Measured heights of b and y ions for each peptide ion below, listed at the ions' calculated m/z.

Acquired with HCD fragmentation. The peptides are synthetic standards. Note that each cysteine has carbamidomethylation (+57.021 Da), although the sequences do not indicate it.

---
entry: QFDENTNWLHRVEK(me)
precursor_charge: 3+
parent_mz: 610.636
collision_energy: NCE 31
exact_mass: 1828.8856
mz_values: [161.128,273.174,276.134,290.171,341.703,389.239,398.245,491.285,545.341,548.307,598.830,655.852,682.399,720.373,777.887,795.484,835.390,851.421,981.563,1095.606]
intensity_values: [0.250,0.030,0.050,0.070,0.190,0.030,0.140,0.210,0.090,0.220,0.490,0.820,0.250,0.450,1.000,0.140,0.030,0.240,0.060,0.020]
ion: ["y1","y4^2+","b2","y2","y5^2+","y3","y6^2+","y7^2+","y4","y8^2+","y9^2+","y10^2+","y5","y11^2+","y12^2+","y6","b13^2+","y13^2+","y7","y8"]

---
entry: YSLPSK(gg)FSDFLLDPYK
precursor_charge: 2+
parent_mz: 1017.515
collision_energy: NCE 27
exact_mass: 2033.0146
mz_values: [147.113,251.103,407.229,522.256,635.340,743.882,748.424,787.398,790.409,835.925,892.467,895.492,935.983,937.478,1010.519,1097.551,1139.537,1244.620,1399.689,1486.758,1512.773,1573.790,1627.800,1670.842]
intensity_values: [0.010,0.030,0.210,0.080,0.040,0.030,0.020,0.030,0.030,1.000,0.220,0.040,0.020,0.020,0.020,0.100,0.010,0.110,0.010,0.020,0.010,0.030,0.040,0.110]
ion: ["y1","b2","y3","y4","y5","y11^2+","y6","y12^2+","b6","y13^2+","y14^2+","y7","y15^2+","b7","y8","y9","b9","y10","b11","y11","b12","y12","b13","y13"]

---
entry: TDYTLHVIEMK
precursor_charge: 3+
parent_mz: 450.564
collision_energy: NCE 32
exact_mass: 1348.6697
mz_values: [147.113,217.082,278.153,366.172,378.707,380.145,407.196,415.706,435.249,481.193,485.773,520.280,567.305,602.289,619.348,624.818,731.336,756.407,830.404,869.491,943.488,970.539]
intensity_values: [0.560,0.560,1.000,0.030,0.660,0.210,0.200,0.010,0.290,0.020,0.350,0.460,0.450,0.070,0.550,0.280,0.030,0.610,0.020,0.280,0.020,0.160]
ion: ["y1","b2","y2","b6^2+","y6^2+","b3","y3","b7^2+","y7^2+","b4","y8^2+","y4","y9^2+","b10^2+","y5","y10^2+","b6","y6","b7","y7","b8","y8"]